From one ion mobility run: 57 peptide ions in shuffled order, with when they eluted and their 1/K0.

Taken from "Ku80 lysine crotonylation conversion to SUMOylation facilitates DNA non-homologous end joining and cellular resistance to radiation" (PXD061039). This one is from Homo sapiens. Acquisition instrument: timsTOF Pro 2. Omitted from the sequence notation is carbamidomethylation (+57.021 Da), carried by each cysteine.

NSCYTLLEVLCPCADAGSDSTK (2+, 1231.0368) RT 70.0 min; 1/K0 = 1.309
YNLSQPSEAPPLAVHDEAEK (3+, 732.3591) RT 30.8 min; 1/K0 = 0.940
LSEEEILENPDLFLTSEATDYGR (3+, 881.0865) RT 79.3 min; 1/K0 = 0.987
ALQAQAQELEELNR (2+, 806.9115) RT 33.9 min; 1/K0 = 1.060
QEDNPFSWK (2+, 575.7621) RT 33.2 min; 1/K0 = 0.886
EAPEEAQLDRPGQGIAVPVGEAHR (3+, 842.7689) RT 29.8 min; 1/K0 = 1.036
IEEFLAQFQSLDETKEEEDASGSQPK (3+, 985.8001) RT 57.6 min; 1/K0 = 1.059
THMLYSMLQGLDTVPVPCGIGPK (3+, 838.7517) RT 75.5 min; 1/K0 = 0.965
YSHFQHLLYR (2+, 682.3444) RT 14.6 min; 1/K0 = 0.965
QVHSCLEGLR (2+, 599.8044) RT 8.9 min; 1/K0 = 0.949
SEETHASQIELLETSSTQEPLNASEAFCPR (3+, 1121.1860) RT 57.3 min; 1/K0 = 1.092
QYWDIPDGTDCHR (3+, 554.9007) RT 28.7 min; 1/K0 = 0.845
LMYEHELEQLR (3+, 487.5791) RT 33.9 min; 1/K0 = 0.783
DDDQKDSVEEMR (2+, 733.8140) RT 7.3 min; 1/K0 = 1.005
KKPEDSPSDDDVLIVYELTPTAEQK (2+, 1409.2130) RT 52.7 min; 1/K0 = 1.355
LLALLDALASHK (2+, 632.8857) RT 61.9 min; 1/K0 = 1.005
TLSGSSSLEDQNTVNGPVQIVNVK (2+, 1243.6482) RT 46.4 min; 1/K0 = 1.292
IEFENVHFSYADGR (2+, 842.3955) RT 40.4 min; 1/K0 = 1.093
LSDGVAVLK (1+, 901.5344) RT 20.7 min; 1/K0 = 1.120
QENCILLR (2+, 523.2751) RT 19.1 min; 1/K0 = 0.912
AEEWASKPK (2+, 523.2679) RT 0.5 min; 1/K0 = 0.860
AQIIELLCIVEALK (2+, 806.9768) RT 88.3 min; 1/K0 = 1.097
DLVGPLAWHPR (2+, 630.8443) RT 44.0 min; 1/K0 = 0.968
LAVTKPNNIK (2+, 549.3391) RT 7.5 min; 1/K0 = 0.907
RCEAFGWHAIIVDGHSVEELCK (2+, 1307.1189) RT 45.0 min; 1/K0 = 1.322
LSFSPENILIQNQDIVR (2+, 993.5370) RT 71.9 min; 1/K0 = 1.175
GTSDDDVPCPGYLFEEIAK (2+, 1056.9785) RT 73.8 min; 1/K0 = 1.198
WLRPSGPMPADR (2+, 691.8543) RT 19.2 min; 1/K0 = 0.981
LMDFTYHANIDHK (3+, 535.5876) RT 25.0 min; 1/K0 = 0.822
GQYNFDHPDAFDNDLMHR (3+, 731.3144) RT 38.3 min; 1/K0 = 0.919
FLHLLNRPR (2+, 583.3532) RT 15.5 min; 1/K0 = 0.957
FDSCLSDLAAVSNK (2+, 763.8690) RT 43.2 min; 1/K0 = 1.044
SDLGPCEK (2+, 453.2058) RT 2.7 min; 1/K0 = 0.784
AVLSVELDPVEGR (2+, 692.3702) RT 47.9 min; 1/K0 = 0.997
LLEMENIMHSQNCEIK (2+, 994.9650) RT 41.5 min; 1/K0 = 1.197
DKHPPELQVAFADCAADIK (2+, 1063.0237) RT 41.4 min; 1/K0 = 1.203
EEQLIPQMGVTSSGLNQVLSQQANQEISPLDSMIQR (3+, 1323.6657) RT 81.7 min; 1/K0 = 1.200
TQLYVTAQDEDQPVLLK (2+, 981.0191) RT 47.4 min; 1/K0 = 1.183
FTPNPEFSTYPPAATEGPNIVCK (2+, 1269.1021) RT 52.4 min; 1/K0 = 1.314
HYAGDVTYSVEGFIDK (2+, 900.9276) RT 45.3 min; 1/K0 = 1.106
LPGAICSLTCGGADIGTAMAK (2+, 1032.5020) RT 55.2 min; 1/K0 = 1.229
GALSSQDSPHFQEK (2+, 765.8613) RT 9.3 min; 1/K0 = 1.051
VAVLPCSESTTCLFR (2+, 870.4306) RT 50.3 min; 1/K0 = 1.105
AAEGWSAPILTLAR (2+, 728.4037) RT 62.8 min; 1/K0 = 1.017
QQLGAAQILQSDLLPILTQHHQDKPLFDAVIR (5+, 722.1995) RT 79.6 min; 1/K0 = 1.012
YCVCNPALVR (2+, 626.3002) RT 23.8 min; 1/K0 = 0.922
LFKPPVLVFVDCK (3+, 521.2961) RT 60.5 min; 1/K0 = 0.800
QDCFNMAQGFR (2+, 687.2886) RT 31.9 min; 1/K0 = 0.966
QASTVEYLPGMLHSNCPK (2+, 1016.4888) RT 34.6 min; 1/K0 = 1.197
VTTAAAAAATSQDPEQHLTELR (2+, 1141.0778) RT 31.6 min; 1/K0 = 1.359
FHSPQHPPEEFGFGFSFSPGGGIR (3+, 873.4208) RT 56.1 min; 1/K0 = 0.965
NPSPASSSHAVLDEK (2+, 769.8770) RT 7.6 min; 1/K0 = 1.062
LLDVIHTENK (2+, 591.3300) RT 19.6 min; 1/K0 = 0.942
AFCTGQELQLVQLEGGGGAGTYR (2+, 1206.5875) RT 57.3 min; 1/K0 = 1.273
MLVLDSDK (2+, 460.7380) RT 20.9 min; 1/K0 = 0.830
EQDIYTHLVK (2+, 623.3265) RT 19.8 min; 1/K0 = 0.973
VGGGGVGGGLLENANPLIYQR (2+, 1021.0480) RT 59.2 min; 1/K0 = 1.178